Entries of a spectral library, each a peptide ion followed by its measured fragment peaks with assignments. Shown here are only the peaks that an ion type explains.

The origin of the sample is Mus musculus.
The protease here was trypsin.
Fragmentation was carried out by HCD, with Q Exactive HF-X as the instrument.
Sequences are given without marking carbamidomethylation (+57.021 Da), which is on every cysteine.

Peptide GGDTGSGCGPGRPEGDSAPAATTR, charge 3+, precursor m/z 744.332
133.0434 27 C(cam) immonium
175.1196 13 y1
199.0715 25 DT-H2O internal
217.0818 11 DT internal
230.0768 31 b3
308.6746 23 y6++
313.1179 10 b4-H2O
331.1235 29 b4
370.1318 9 b5-H2O
388.1468 20 b5
457.1699 11 b6-H2O
616.3395 50 y6
674.2235 14 b8-H2O
693.3467 10 y14++
738.3230 12 precursor-H2O+++
738.6652 22 precursor-NH3+++
741.8694 53 y15++
770.3799 99 y16++
774.4072 26 y8
850.3934 52 y17++
878.9045 98 y18++
922.4174 79 y19++
946.4564 23 y10
950.9334 100 y20++
1001.4479 17 y21++
1059.4257 13 b12
1172.5468 18 y12
Probability correct: 0.99

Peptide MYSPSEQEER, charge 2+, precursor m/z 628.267
102.0553 12 E immonium
104.0532 27 M immonium
112.0876 7 R-NH3 immonium
136.0758 15 Y immonium
157.0970 9 SP-CO internal
175.1191 20 y1
185.0923 12 SP internal
251.1032 7 YS internal
267.1163 100 a2
295.1114 38 b2
304.1615 8 y2
382.1444 19 b3
437.6980 45 y7++
472.2099 26 y8-H2O++
481.2138 21 y8++
561.2678 10 y4
619.2669 10 precursor-H2O++
777.3295 22 y6
874.3897 88 y7
961.4219 77 y8
1124.4778 14 y9
Probability correct: 0.99

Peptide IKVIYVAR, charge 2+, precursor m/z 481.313
136.0758 5 Y immonium
175.1191 12 y1
225.1602 3 b2-NH3
242.1864 21 b2
246.1551 4 y2
323.2437 3 b3-H2O
341.2547 14 b3
345.2247 4 y3
376.2227 4 VIY internal
416.2595 4 y7-NH3++
424.7712 20 y7++
508.2884 22 y4
621.3721 51 y5
720.4406 100 y6
Probability correct: 0.99

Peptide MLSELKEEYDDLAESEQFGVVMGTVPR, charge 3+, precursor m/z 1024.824
101.0712 17 Q immonium
120.0811 39 F immonium
175.1193 37 y1
217.1350 27 a2
245.1307 17 b2
272.1716 54 y2
371.2413 17 y3
529.3124 57 y5
660.3500 49 y6
677.3017 23 b11++
759.4212 65 y7
831.4304 20 b7
915.5098 100 y9
960.4673 18 b8
1062.5831 59 y10
1123.5380 18 b9
1190.6304 22 y11
1353.6017 20 b11
Probability correct: 0.99